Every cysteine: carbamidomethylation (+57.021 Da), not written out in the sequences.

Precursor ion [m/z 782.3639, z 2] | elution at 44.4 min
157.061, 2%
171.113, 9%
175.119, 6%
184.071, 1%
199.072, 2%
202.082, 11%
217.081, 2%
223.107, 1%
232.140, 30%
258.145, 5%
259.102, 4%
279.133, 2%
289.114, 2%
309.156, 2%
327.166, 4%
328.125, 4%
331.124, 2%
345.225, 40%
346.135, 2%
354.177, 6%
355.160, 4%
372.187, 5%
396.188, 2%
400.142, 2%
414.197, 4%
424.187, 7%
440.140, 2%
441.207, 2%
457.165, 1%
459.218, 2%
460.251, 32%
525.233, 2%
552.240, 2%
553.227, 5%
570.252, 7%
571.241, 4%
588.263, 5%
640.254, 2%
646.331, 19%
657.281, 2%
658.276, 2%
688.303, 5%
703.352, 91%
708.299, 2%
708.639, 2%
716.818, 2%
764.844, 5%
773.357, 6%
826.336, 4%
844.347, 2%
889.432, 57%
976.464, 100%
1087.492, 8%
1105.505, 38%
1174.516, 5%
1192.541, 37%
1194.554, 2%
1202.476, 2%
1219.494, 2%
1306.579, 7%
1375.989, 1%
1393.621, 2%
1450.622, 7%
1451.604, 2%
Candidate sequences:
#1 LGSNSESWGWDIGR [99%]
Theoretical neutral mass: 1562.7114 Da; Precursor error: +1.2 ppm; Matched intensity: 89%; Protein: SPRY domain-containing SOCS box protein 2 (SPSB2, Q99619); Protein positions: 124-137; Species: Homo sapiens; Neutral mass: 1562.713 Da
Annotated peaks: 175.119 = y1 | 232.140 = y2 | 345.225 = y3 | 460.251 = y4 | 646.331 = y5 | 703.352 = y6 | 889.432 = y7 | 976.464 = y8 | 1105.505 = y9 | 1192.541 = y10 | 1306.579 = y11 | 1393.621 = y12 | 1450.622 = y13 | 171.113 = b2 | 258.145 = b3 | 372.187 = b4 | 459.218 = b5 | 588.263 = b6 | 1219.494 = b11 | 1087.492 = y9-H2O | 688.303 = y12-H2O(2+) | 716.818 = y13-H2O(2+) | 354.177 = b4-H2O | 355.160 = b4-NH3 | 441.207 = b5-H2O | 570.252 = b6-H2O | 571.241 = b6-NH3 | 657.281 = b7-H2O | 844.347 = b8-NH3 | 1202.476 = b11-NH3 | 773.357 = precursor-H2O(2+) | 184.071 = int. SN-H2O | 199.072 = int. SE-H2O | 202.082 = int. SN | 217.081 = int. SE | 259.102 = int. GSN | 289.114 = int. SNS | 331.124 = int. NSE | 346.135 = int. GSNS

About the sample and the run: The origin of the sample is Homo sapiens. Peptides were fragmented with HCD.